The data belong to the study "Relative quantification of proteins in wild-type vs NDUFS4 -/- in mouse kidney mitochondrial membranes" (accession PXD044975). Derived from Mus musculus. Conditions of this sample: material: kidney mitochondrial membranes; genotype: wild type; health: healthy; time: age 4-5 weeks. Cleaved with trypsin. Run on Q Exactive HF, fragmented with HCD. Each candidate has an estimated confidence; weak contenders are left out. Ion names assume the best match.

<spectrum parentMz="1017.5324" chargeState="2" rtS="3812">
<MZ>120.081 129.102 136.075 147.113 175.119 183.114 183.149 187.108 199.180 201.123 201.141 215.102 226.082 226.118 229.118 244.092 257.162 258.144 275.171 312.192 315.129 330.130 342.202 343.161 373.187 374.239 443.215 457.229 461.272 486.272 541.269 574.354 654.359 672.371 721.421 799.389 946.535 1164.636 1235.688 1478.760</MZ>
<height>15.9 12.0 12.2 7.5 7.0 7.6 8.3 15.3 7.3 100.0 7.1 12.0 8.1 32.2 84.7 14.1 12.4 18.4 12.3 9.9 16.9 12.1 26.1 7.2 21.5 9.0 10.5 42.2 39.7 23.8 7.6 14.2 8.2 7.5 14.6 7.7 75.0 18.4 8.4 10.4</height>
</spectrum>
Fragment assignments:
ion	m/z
y1+ +K	147.113
y2+ +Q	275.171
y3+ +V	374.239
y4+ +S	461.272
y5+ +L	574.354
y6+ +F	721.421
y8+ +PQ	946.535
y10+ +FA	1164.636
y11+ +A	1235.688
y13+ +NE	1478.760
b2+ +DL	229.118
b3+ +I	342.202
b4+ +D	457.229
b7+ +VNE	799.389
y1-H2O+	129.102
y2-H2O+	257.162
y2-NH3+	258.144
a2+	201.123
SV internal	187.108
DV internal	215.102
NE-H2O internal	226.082
PQ internal	226.118
NE internal	244.092
NEA internal	315.129
VNE internal	343.161
PQF internal	373.187
PQFL internal	486.272
PQFLSV internal	672.371
immonium F	120.081
Likeliest peptide: DLIDVNEAFAPQFLSVQK - 99%
Modifications: none; Chemical formula: C93H144N22O29; Backbone bonds with an ion: 13 of 17; Protein's organism: Mus musculus; Order taken from the database: D1-L2, N6-E7, F9-A10, P11-Q12